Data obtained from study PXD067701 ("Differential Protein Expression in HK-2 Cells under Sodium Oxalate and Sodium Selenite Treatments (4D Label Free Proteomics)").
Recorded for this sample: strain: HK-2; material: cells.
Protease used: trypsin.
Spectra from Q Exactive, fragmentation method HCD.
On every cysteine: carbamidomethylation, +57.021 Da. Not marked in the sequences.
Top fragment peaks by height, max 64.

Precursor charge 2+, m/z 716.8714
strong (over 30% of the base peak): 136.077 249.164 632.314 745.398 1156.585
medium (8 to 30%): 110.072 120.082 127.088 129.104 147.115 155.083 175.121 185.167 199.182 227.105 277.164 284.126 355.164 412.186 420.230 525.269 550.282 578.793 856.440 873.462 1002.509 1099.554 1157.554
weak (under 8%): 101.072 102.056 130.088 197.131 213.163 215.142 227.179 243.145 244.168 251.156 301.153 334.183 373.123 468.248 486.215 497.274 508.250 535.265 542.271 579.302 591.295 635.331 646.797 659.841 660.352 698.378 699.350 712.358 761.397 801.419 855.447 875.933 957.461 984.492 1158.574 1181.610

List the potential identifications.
{"YLGPEQLPDCLK": "99%"}

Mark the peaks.
101.072 [immonium Q], 102.056 [immonium E], 127.088 [internal GP-CO], 129.104 [y1-H2O], 130.088 [y1-NH3], 136.077 [immonium Y], 147.115 [y1], 155.083 [internal GP], 227.105 [internal PE], 249.164 [a2], 284.126 [internal GPE], 334.183 [b3], 355.164 [internal PEQ], 373.123 [internal PDC], 412.186 [internal GPEQ], 420.230 [y3], 468.248 [internal PEQL], 535.265 [y4], 542.271 [b5-H2O], 550.282 [y9++], 578.793 [y10++], 632.314 [y5], 635.331 [y11++], 745.398 [y6], 801.419 [b7], 855.447 [y7-H2O], 856.440 [y7-NH3], 873.462 [y7], 984.492 [y8-H2O], 1002.509 [y8], 1099.554 [y9], 1156.585 [y10]

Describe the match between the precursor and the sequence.
With a calculated m/z of 716.8607, the error comes to +15.0 ppm.

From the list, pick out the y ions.
y1, y3, y4, y5, y6, y7, y8, y9, y10 and y11.